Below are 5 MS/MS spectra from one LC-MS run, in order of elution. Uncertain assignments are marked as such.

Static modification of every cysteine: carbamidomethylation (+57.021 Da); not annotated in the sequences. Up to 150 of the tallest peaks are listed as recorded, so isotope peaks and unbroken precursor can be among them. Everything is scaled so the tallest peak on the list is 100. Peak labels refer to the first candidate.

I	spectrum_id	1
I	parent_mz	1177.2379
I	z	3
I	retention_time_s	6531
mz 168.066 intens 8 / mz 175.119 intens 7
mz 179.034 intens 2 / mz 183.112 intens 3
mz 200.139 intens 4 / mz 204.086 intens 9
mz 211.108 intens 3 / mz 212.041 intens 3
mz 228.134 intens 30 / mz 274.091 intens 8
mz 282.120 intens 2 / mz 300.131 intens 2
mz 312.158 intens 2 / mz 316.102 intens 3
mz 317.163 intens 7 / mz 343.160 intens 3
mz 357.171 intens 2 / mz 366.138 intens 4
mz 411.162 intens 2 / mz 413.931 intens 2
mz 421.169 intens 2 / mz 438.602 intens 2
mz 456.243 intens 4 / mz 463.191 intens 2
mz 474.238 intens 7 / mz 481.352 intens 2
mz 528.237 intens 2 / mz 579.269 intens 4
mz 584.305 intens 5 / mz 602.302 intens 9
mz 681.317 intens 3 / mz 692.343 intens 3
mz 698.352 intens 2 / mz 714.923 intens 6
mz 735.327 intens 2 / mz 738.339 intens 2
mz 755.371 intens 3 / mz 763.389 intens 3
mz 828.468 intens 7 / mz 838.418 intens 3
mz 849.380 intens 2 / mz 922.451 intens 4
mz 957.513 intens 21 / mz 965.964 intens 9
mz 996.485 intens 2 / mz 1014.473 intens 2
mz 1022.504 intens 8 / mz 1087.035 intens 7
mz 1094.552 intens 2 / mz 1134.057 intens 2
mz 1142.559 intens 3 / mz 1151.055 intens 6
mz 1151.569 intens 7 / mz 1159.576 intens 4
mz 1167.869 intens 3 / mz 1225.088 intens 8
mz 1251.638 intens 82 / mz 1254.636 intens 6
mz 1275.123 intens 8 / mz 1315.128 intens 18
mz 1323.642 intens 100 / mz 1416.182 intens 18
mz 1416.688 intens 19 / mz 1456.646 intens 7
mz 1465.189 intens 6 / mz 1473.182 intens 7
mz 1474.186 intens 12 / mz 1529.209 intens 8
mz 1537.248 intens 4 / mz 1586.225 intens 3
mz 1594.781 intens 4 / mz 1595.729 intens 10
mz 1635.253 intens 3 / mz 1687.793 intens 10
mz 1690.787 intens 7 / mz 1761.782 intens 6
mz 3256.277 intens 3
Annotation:
y1 175.119
a2 200.139
b2-17 211.108
b2 228.134
int. QNG 300.131
int. NID 343.160
b4 456.243
y4 474.238
b5 584.305
y5 602.302
b6-17 681.317
b6 698.352
b7-17 738.339
b7 755.371
y7 828.468
y15^2 922.451
y8 957.513
y16^2 965.964
y17^2 1022.504
y18^2 1087.035
y10-17 1142.559
y19^2 1151.055
y10 1159.576
y21^2 1275.123
y22-17^2 1315.128
y22^2 1323.642
y24^2 1416.182
y24^2 13C 1416.688
y25^2 1473.182
y26^2 1537.248
y27-17^2 1586.225
y14 1687.793
Call: LNIDQNGQPTFQELSRPNWMSDELIQNANR with an M+1 precursor - 99%
Formula: C150H234N46O51S
Protein match: Uncharacterized protein (LOC106570873, A0ABM3CXL7)

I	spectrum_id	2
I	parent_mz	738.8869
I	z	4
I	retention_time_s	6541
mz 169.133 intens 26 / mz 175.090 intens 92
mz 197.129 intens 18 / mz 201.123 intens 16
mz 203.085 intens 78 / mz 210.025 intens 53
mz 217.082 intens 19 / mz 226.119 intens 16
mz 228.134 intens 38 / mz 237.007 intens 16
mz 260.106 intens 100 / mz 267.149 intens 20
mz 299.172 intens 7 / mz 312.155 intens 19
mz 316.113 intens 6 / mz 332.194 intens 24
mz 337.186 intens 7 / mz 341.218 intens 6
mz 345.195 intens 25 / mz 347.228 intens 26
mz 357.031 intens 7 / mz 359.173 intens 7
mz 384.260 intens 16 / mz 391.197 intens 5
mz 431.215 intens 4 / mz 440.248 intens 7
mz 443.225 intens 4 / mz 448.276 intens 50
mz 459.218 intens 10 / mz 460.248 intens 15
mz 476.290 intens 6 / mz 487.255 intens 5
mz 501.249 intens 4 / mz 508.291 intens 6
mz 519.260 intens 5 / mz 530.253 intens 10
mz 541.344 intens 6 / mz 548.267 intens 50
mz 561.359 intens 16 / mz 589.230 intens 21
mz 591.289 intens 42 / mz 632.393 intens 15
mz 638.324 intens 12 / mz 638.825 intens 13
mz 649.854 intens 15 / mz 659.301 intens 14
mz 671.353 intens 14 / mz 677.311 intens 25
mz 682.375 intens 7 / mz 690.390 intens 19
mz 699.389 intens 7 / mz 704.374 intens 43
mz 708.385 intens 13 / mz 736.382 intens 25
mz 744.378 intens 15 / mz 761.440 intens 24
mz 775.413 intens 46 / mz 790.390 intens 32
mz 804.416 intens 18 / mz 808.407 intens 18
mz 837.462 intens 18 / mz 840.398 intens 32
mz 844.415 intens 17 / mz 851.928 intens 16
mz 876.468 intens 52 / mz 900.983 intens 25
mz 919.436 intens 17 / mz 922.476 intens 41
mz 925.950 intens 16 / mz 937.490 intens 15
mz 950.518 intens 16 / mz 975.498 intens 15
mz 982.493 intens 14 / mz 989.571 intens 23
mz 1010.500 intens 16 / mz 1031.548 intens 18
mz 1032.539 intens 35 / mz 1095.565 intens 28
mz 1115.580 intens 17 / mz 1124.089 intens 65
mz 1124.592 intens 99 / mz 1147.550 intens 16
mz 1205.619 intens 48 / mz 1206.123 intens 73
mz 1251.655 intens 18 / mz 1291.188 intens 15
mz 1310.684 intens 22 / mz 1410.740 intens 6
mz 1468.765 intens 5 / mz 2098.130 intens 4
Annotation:
a2 175.090
b2 203.085
int. GLG 228.134
b3 260.106
int. AGLG 299.172
int. DEA 316.113
int. GLGL 341.218
y3 347.228
int. QYV 391.197
y4 448.276
y5 561.359
y6 632.393
y7 761.440
y8 876.468
b18^2 982.493
y18^2 1031.548
y20-17^2 1115.580
y20^2 1124.089
y20^2 13C 1124.592
y21^2 1205.619
y21^2 13C 1206.123
y12 1310.684
Call: MAGLGLYGQYVRPHVGTYLDEAITSIK - 75%

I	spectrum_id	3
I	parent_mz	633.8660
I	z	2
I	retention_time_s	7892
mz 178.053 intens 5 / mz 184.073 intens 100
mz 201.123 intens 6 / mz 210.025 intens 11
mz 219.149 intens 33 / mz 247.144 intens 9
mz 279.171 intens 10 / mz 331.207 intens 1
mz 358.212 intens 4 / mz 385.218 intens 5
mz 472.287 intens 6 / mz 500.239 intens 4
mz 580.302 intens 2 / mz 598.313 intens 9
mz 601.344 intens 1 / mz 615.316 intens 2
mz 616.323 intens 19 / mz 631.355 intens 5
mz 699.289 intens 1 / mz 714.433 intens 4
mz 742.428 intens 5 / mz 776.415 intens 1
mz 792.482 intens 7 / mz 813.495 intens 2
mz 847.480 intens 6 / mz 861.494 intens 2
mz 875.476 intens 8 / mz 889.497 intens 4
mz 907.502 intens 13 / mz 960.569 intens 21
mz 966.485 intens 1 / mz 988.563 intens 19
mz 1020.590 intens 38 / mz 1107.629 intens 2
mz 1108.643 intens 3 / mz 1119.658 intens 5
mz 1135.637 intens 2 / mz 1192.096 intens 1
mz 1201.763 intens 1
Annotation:
a2 219.149
b2 247.144
y2 279.171
int. PFL 358.212
int. IDR 385.218
b5 631.355
y6 792.482
a7 847.480
b7 875.476
y7-18 889.497
y7 907.502
a8 960.569
b8 988.563
y8 1020.590
a9 1107.629
y9 1119.658
b9 1135.637
Call: FVIDRPFLFL - 99%
Formula: C65H95N13O13
Protein match: Heparin cofactor 2 (LOC106603687, A0A1S3RLE8)

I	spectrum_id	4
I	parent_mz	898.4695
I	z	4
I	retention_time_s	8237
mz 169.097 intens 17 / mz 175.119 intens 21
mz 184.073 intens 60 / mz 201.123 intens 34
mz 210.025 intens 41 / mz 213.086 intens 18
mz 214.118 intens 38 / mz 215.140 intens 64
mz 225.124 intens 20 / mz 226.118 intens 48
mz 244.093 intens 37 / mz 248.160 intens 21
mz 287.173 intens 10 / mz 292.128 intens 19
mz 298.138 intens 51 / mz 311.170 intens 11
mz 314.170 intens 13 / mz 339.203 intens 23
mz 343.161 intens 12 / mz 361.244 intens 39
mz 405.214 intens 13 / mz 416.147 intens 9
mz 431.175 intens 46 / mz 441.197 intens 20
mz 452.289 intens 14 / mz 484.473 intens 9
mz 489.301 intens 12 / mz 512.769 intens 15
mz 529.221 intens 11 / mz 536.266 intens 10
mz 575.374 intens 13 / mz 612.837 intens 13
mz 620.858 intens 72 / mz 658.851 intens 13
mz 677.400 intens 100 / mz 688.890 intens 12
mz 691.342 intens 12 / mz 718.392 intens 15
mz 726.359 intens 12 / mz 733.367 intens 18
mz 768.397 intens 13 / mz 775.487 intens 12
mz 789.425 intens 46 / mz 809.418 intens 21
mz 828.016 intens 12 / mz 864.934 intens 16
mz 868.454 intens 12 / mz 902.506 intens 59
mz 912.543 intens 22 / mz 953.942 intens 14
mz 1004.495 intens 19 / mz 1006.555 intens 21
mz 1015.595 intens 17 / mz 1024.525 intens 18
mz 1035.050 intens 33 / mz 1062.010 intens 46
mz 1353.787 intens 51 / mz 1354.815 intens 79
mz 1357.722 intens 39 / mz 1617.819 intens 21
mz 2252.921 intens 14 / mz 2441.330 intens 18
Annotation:
b2 214.118
b3 343.161
y3 361.244
y5 575.374
y7 775.487
y14^2 809.418
y15-17^2 864.934
y8 912.543
y12 1357.722
y14 1617.819
Call: VNEDGLALTNKLVAELYQMETENTHSLTLTLK with an M+2 precursor - 85%
Formula: C156H258N40O54S
Protein match: Apolipoprotein B-100 (LOC106571178, A0A1S3M854)

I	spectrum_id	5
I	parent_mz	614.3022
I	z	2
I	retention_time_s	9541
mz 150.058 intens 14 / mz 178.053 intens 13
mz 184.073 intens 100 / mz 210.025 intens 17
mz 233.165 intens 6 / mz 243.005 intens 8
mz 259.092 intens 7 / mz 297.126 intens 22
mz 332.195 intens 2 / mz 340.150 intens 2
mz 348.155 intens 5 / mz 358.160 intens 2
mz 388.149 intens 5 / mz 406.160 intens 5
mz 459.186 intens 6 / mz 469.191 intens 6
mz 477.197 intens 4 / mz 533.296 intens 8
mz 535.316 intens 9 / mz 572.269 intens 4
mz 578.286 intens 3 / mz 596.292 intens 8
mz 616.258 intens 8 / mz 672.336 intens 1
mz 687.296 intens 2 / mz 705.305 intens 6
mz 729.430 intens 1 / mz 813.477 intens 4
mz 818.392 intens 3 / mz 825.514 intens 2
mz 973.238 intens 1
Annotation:
y1 150.058
y2 297.126
int. FAL 332.195
b3-18 340.150
int. EFA 348.155
b3 358.160
int. EEF-18 388.149
int. EEF 406.160
b4-18 469.191
int. EEFA 477.197
b5-18 616.258
b6-18 687.296
b6 705.305
b7 818.392
Call: EVEEFALLFM - 99%
Formula: C58H86N10O17S
Protein match: ferroxidase (cp, A0A1S3KL83)

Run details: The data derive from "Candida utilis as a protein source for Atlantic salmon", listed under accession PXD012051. Source species: Salmo salar. The sample: material: blood plasma. For digestion, trypsin was used. For these measurements the instrument was Q Exactive.